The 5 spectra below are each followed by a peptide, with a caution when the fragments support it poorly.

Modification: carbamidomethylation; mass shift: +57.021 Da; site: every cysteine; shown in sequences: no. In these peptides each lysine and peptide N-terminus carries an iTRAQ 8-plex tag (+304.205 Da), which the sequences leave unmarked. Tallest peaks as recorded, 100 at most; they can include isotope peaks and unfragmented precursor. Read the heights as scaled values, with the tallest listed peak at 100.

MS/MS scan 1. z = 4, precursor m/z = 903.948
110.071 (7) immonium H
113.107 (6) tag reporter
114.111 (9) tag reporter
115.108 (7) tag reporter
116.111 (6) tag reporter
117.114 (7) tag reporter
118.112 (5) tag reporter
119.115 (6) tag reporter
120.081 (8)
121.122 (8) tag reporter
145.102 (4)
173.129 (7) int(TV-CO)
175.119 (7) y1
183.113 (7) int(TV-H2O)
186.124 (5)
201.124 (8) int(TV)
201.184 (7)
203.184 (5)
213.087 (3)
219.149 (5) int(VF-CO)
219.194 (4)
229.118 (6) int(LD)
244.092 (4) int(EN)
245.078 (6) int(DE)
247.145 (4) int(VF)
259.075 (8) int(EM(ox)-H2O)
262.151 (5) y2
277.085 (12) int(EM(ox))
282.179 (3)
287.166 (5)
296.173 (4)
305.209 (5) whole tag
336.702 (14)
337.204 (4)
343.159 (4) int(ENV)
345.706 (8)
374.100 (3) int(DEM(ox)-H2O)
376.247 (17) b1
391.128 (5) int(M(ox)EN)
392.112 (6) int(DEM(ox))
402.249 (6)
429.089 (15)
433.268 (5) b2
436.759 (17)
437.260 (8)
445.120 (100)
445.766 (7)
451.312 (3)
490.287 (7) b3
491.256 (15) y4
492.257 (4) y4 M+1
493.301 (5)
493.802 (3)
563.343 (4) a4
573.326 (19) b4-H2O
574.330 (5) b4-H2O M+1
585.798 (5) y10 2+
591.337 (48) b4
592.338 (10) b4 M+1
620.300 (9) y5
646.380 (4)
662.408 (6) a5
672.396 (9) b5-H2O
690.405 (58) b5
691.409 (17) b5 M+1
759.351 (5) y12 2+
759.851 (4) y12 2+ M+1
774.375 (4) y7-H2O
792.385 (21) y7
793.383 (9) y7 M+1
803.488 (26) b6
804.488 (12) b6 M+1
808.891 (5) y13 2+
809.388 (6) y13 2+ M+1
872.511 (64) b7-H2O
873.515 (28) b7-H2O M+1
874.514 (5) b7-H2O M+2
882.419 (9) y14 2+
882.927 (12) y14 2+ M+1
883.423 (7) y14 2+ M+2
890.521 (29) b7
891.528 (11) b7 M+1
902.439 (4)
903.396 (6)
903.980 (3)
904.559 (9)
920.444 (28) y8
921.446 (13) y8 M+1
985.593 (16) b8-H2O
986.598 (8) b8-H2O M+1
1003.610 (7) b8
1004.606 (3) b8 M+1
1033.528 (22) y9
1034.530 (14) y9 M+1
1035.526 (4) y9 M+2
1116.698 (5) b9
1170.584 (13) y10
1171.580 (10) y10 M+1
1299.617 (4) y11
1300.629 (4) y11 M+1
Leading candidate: AGGTVLSILDEM(ox)ENVFVW(diox)EHLQTAETQSR
Estimated confidence: high
Bond coverage: 21 of 28
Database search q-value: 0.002
Measured neutral mass: 3611.763 Da

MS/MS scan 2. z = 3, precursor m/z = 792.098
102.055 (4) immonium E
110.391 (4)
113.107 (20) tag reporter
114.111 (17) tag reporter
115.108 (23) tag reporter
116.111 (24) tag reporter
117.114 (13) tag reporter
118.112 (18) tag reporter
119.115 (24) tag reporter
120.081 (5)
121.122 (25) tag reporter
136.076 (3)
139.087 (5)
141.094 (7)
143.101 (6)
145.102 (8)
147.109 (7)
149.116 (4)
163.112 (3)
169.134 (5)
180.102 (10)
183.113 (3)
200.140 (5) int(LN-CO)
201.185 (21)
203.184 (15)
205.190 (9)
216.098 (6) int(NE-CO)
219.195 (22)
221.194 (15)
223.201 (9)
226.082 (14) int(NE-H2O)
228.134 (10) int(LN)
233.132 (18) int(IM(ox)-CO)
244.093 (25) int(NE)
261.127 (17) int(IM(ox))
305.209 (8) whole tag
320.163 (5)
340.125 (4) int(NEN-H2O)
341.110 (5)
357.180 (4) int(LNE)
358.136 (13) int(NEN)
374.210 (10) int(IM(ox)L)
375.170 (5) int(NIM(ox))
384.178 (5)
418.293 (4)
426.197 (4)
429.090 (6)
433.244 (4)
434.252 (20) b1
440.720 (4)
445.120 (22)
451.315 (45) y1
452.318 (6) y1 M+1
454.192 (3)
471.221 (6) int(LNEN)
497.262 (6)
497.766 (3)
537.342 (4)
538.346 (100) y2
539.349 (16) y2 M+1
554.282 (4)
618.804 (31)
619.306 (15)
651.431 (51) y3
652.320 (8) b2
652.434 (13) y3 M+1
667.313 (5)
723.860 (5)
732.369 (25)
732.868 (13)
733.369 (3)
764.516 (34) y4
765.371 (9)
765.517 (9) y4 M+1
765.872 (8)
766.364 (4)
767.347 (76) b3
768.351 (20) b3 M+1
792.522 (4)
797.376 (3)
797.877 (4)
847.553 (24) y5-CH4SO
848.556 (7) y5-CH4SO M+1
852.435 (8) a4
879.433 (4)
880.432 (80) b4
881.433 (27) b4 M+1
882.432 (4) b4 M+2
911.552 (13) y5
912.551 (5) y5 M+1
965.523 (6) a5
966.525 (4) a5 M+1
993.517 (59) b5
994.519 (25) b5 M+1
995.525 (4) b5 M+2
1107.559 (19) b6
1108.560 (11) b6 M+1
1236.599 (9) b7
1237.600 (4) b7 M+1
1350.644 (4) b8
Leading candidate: EW(diox)DLLNENIM(ox)LLSK
Estimated confidence: high
Bond coverage: 13 of 13
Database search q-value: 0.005
Measured neutral mass: 2373.272 Da

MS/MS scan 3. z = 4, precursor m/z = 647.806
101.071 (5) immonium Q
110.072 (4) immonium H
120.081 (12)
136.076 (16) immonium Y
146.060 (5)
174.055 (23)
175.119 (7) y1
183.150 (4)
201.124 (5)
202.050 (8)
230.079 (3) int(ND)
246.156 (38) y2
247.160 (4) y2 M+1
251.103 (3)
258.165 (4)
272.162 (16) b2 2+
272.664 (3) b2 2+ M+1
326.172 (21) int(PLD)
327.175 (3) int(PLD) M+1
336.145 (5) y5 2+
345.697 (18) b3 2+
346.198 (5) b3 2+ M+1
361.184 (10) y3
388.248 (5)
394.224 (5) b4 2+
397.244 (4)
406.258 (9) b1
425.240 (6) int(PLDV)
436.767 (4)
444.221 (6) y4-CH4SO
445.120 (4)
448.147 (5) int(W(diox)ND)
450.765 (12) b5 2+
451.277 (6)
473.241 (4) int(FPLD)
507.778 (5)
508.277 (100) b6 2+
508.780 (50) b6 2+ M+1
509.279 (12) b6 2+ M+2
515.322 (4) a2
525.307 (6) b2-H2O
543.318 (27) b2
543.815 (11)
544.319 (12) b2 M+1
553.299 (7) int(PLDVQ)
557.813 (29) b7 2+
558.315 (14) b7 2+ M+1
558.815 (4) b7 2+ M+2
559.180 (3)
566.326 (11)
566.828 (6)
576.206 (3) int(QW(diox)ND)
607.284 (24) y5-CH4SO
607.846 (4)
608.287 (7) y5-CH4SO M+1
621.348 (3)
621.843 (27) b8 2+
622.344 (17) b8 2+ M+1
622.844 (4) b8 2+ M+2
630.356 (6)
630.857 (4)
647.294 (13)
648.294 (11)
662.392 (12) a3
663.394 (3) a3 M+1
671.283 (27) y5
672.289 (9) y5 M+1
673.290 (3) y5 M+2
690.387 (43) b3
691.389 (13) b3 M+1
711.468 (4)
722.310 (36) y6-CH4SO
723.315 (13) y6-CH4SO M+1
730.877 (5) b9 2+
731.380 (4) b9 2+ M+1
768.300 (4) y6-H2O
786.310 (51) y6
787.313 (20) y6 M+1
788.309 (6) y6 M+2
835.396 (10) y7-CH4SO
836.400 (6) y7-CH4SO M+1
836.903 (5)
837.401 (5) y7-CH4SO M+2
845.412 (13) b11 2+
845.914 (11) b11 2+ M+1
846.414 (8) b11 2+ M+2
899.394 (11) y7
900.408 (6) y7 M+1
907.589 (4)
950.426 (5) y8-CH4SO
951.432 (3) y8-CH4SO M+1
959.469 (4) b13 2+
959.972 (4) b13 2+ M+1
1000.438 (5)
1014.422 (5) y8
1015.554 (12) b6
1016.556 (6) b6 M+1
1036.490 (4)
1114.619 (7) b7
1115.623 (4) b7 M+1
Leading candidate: THFPLDVQW(diox)NDLDYM(ox)DAR
Estimated confidence: high
Bond coverage: 16 of 17
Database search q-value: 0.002
Measured neutral mass: 2587.195 Da

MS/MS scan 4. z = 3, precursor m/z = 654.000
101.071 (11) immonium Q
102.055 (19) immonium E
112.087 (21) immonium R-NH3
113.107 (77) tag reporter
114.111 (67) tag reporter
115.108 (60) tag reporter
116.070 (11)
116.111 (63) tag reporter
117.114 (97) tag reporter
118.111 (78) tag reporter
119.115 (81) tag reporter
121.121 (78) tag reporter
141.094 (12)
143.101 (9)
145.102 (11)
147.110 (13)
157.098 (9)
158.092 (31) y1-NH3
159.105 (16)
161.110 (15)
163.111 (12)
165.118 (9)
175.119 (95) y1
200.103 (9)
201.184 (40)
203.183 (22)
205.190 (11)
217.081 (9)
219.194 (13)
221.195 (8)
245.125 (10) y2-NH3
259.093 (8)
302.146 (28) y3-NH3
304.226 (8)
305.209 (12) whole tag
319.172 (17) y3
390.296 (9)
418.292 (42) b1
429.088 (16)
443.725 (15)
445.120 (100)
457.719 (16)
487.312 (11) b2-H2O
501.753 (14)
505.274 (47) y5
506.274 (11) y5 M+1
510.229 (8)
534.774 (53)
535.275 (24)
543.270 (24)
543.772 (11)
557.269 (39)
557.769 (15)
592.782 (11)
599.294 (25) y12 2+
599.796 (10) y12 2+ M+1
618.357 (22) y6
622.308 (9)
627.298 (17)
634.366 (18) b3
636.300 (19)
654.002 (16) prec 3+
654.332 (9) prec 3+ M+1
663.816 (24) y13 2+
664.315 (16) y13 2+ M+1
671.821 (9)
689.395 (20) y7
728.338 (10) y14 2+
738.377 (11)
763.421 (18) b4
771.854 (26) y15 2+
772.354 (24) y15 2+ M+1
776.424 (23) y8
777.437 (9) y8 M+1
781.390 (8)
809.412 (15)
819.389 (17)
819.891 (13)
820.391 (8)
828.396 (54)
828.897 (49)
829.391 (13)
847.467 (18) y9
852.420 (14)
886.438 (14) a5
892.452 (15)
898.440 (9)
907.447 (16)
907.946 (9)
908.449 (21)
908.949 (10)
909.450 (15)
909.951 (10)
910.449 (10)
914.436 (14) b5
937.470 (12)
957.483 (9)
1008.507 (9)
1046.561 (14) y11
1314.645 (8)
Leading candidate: LSEEEAQASAISVGSR and a sodium ion in place of a proton (+21.982 Da), position not fixed by the fragments
Estimated confidence: high
Measured neutral mass: 1958.978 Da

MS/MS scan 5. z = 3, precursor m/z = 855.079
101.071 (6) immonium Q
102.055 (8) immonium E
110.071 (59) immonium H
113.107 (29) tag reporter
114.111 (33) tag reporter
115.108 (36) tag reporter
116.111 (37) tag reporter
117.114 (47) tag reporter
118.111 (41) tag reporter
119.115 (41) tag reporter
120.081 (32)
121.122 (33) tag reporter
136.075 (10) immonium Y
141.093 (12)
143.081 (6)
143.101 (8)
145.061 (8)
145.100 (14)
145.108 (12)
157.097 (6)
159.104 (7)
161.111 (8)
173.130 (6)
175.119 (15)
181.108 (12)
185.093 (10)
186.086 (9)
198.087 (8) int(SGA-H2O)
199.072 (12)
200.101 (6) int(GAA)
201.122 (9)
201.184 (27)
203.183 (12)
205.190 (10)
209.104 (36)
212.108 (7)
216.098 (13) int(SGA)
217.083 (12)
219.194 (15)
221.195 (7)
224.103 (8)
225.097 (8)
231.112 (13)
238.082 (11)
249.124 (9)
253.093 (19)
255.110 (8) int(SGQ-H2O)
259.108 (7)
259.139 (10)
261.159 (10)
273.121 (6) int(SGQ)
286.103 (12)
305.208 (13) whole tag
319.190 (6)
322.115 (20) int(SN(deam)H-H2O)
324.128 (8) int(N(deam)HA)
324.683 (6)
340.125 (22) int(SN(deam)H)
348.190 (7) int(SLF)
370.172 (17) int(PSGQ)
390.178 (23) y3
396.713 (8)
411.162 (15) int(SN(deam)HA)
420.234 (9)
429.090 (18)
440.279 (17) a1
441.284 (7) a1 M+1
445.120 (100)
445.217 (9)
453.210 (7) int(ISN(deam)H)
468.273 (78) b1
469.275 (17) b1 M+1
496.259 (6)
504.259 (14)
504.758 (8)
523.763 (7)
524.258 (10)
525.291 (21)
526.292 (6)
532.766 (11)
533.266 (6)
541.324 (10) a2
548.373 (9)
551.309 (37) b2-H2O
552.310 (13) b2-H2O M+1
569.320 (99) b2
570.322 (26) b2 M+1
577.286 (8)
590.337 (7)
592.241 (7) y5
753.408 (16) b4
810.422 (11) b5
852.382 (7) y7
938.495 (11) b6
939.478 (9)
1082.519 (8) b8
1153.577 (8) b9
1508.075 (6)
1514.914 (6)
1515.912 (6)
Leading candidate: YTPSGQSGAAASESLFISN(deam)HAY
Estimated confidence: moderate
Measured neutral mass: 2562.215 Da

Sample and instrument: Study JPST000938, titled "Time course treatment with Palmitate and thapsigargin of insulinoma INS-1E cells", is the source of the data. The sample material stems from Rattus rattus. Digestion enzyme: trypsin. Spectra from LTQ Orbitrap Velos, fragmentation method HCD.